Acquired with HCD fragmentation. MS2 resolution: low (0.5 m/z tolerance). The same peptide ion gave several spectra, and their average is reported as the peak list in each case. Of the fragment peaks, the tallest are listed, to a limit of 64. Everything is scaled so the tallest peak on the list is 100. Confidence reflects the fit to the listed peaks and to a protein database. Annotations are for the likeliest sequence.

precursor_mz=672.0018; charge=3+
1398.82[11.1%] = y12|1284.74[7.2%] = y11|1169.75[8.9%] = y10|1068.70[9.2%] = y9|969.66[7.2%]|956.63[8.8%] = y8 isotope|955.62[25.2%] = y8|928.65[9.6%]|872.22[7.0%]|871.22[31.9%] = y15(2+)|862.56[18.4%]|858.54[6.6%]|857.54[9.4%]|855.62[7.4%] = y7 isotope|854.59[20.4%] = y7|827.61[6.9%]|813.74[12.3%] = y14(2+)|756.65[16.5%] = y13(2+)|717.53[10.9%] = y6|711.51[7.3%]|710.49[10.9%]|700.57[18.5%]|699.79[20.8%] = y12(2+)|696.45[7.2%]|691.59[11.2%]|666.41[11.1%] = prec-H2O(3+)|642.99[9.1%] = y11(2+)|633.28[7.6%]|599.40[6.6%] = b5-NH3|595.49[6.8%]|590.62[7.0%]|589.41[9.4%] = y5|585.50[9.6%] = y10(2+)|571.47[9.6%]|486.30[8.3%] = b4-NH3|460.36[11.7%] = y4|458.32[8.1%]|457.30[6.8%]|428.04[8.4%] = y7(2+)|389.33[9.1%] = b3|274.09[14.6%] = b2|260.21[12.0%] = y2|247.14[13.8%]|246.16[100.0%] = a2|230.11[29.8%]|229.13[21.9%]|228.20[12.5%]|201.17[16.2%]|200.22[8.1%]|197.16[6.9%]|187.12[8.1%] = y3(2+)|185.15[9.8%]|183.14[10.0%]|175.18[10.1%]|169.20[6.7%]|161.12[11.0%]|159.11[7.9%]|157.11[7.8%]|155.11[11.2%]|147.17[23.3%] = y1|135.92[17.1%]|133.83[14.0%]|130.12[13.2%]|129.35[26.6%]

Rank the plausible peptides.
{"C(cam)IDNINDTLTHQESLLK": "99%"}

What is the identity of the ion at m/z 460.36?
The identity of the m/z 460.36 peak is y4: the last 4 residues (SLLK), charge 1+.

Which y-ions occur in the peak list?
y1, y2, y3, y4, y5, y6, y7, y8, y9, y10, y11, y12, y13, y14 and y15.

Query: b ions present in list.
b2 and b3.

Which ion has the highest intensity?
The m/z 246.16 peak is a2, meaning the first 2 residues (CI), charge 1+, minus CO.